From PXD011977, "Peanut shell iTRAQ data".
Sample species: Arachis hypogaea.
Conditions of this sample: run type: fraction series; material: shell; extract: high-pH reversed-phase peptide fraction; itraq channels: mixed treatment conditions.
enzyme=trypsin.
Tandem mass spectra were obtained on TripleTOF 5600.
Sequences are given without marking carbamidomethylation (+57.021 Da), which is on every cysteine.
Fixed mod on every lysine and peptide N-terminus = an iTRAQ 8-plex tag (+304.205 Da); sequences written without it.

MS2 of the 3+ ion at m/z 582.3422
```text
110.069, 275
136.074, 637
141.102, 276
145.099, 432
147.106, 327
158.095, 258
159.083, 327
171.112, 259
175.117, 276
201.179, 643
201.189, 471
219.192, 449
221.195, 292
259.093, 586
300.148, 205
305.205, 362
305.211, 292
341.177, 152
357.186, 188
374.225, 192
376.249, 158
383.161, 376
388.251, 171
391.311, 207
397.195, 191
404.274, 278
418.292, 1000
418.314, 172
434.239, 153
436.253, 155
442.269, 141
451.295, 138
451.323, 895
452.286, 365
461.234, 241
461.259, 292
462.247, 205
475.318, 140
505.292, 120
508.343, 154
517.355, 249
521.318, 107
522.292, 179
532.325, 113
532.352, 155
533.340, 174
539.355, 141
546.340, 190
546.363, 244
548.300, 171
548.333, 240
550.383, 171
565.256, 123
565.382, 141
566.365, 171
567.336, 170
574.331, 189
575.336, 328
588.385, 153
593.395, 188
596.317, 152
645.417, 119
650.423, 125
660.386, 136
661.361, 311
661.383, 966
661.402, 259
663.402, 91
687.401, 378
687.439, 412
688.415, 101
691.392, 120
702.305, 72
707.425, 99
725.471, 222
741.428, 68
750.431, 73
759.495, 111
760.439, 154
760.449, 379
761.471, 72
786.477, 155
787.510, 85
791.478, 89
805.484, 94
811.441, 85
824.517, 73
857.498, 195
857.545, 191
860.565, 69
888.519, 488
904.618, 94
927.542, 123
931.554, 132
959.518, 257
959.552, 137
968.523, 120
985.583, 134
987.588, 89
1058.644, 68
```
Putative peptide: IQDVQAVLISAQR
P(correct): 0.99
Other contenders: none
Chemical formula: C69[13C]7H133N22[15N]O23
Intensity explained: 21%
Stretches of unproven order: V7-L8, I9-Q12
Assignments: [(418.292, "b1"), (661.383, "b3"), (888.519, "b5"), (760.449, "b4"), (305.211, "intact tag"), (175.117, "y1"), (158.095, "y1-NH3"), (546.363, "b2"), (574.331, "y5"), (357.186, "y3-NH3"), (786.477, "y7"), (959.552, "b6"), (985.583, "y9"), (931.554, "a6")]